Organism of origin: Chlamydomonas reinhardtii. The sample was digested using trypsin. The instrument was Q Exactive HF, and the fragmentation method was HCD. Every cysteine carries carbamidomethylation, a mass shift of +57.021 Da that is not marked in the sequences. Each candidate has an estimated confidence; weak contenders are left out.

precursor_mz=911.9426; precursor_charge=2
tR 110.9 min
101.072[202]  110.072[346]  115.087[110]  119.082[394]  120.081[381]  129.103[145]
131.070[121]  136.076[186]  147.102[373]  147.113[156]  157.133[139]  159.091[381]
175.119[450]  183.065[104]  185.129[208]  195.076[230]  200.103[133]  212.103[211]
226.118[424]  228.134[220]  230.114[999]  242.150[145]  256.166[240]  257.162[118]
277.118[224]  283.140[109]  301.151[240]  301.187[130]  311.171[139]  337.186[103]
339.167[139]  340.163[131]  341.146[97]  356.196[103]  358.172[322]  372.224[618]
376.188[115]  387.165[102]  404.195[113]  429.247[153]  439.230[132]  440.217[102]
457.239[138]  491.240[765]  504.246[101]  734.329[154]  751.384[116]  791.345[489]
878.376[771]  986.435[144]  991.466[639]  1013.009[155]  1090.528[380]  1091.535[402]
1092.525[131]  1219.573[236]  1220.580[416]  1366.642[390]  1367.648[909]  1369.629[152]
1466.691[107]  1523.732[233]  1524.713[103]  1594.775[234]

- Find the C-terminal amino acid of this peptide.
  Arginine, written R.

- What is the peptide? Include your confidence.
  {"TQAGVFEVLSGGADGCVR": "99%"}

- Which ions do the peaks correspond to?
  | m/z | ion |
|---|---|
| 101.072 | Imm-Q |
| 120.081 | Imm-F |
| 175.119 | y1 |
| 200.103 | int(QA) |
| 212.103 | b2-18 |
| 228.134 | int(AGV) |
| 230.114 | b2 |
| 257.162 | y2-17 |
| 277.118 | int(FE) |
| 283.140 | b3-18 |
| 301.151 | b3 |
| 340.163 | b4-18 |
| 341.146 | b4-17 |
| 356.196 | int(QAGV) |
| 358.172 | b4 |
| 376.188 | int(VFE) |
| 429.247 | a5 |
| 439.230 | b5-18 |
| 440.217 | b5-17 |
| 457.239 | b5 |
| 491.240 | y4 |
| 734.329 | y7 |
| 791.345 | y8 |
| 878.376 | y9 |
| 991.466 | y10 |
| 1090.528 | y11 |
| 1091.535 | y11+i |
| 1219.573 | y12 |
| 1366.642 | y13 |

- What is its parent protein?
  EML-like second beta-propeller domain-containing protein (CHLRE_06g303400v5, A0A2K3DR49), residues 1014 to 1031.